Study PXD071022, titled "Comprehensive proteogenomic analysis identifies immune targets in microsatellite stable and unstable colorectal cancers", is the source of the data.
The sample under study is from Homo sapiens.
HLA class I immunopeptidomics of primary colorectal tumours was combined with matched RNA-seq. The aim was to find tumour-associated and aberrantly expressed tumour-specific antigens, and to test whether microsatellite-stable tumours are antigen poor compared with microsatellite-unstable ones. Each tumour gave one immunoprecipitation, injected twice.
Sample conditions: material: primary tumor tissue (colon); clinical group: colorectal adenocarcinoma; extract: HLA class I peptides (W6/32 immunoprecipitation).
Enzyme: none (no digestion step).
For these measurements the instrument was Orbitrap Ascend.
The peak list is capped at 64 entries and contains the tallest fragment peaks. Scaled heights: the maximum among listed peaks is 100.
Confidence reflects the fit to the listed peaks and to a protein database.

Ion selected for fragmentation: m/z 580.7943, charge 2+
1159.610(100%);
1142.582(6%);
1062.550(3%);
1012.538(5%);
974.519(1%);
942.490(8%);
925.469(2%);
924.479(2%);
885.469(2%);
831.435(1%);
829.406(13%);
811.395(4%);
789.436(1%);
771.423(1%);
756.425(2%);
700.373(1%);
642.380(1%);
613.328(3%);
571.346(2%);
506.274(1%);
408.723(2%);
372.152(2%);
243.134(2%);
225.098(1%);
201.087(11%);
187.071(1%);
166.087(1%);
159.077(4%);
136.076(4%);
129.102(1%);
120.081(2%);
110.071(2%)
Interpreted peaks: {"829.406": "b8", "201.087": "y2-H2O", "942.490": "b9", "811.395": "b8-H2O", "159.077": "a2", "613.328": "b6", "924.479": "b9-H2O", "925.469": "b9-NH3", "372.152": "b4", "974.519": "y9", "771.423": "y7-H2O", "789.436": "y7", "187.071": "b2"}
Proposed peptide: DANAKLSELEA (very high)
PTMs: none; Chemical formula: C48H81N13O20; Error: +1.7 ppm; Share of listed intensity explained: 28%; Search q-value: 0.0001; Source protein: Keratin, type II cytoskeletal 8 (KRT8, P05787); Protein's organism: Homo sapiens; Stretches of unproven order: D1-A2, N3-A4, K5-L6, S7-E8, E10-A11